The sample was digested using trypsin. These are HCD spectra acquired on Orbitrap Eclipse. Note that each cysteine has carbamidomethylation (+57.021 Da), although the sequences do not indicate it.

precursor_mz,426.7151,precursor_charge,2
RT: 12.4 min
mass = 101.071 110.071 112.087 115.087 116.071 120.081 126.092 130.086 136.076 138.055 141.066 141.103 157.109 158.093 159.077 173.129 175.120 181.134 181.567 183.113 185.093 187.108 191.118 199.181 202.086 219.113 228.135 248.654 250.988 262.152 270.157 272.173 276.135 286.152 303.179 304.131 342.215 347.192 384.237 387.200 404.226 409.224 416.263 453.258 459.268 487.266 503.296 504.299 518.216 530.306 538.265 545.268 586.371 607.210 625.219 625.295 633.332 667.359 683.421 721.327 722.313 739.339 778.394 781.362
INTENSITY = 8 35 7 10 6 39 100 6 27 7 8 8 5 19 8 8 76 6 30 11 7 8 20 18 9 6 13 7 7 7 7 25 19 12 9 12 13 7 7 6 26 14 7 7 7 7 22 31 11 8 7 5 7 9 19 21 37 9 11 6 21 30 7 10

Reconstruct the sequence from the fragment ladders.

From precursor m/z 426.7151 and charge 2+, the neutral mass comes to 851.416 Da.

The y ions, taken from the C-terminus, build up from water plus a proton (19.018):
y1 175.120: +156.102 = R
y3 409.224: +234.104 = possibly A + Y, or F + S, or H + P (order not shown)
y4 538.265: +129.041 = E
y5 625.295: +87.030 = S
y6 739.339: +114.044 = N
What remains between the final y ion and the whole peptide (MH+)? 113.08 = L/I

Putting the steps together: LNSE<234.104>R. This is not a full sequence. I and L are not distinguished.

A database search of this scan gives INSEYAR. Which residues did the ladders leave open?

234.104: YA, 234.100 by calculation
Whole peptide: calculated 851.414 Da, measured 851.416.

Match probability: 0.99
Annotated peaks:
| m/z | ion |
|---|---|
| 175.12 | y1 |
| 409.22 | y3 |
| 538.27 | y4 |
| 625.30 | y5 |
| 739.34 | y6 |
| 228.14 | b2 |
| 157.11 | y1-H2O |
| 158.09 | y1-NH3 |
| 721.33 | y6-H2O |
| 722.31 | y6-NH3 |
| 112.09 | R-NH3 immonium |
| 136.08 | Y immonium |